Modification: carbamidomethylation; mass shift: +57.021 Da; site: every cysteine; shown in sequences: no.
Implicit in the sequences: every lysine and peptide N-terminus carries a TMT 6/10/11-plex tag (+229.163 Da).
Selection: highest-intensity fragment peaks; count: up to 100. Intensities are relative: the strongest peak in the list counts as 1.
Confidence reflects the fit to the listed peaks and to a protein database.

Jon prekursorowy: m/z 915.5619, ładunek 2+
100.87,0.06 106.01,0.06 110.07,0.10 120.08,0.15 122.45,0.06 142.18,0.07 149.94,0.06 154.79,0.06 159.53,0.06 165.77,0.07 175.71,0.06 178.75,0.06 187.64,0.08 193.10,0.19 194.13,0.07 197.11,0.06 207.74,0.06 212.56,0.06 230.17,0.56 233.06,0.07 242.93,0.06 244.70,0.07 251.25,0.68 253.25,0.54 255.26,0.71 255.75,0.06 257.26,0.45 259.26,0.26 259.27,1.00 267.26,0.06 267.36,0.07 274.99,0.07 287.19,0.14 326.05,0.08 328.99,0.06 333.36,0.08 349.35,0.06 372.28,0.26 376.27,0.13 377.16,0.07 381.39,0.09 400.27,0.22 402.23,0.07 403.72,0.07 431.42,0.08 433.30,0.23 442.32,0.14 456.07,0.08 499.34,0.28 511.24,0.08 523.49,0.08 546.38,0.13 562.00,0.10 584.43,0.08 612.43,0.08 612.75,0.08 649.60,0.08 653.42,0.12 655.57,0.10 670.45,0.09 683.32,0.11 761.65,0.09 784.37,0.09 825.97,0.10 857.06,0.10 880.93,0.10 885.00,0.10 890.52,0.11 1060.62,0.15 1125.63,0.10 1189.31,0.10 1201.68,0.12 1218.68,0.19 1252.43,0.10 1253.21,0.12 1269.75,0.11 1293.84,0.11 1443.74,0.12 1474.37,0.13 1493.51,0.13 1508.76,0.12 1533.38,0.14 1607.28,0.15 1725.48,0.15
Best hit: GIVIGTGLNTEIGK - 99%
Precursor mass error: +3.5 ppm | Matched intensity: 21% | Bond coverage: 9 of 13
Assignments: 230.17 intact tag; 287.19 b1; 372.28 a2; 376.27 y1; 400.27 b2; 433.30 y2; 499.34 b3; 546.38 y3; 584.43 a4; 612.43 b4; 890.52 y6; 1060.62 y8; 1218.68 y10

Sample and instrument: In terms of species, the sample is from Mytilus galloprovincialis. Experimental condition: run type: fraction series; material: hemocytes; tmt mix: 5 control and 5 Vibrio splendidus infected pools; fraction: high pH fraction 6. Digested with trypsin. Recorded on LTQ Orbitrap Elite.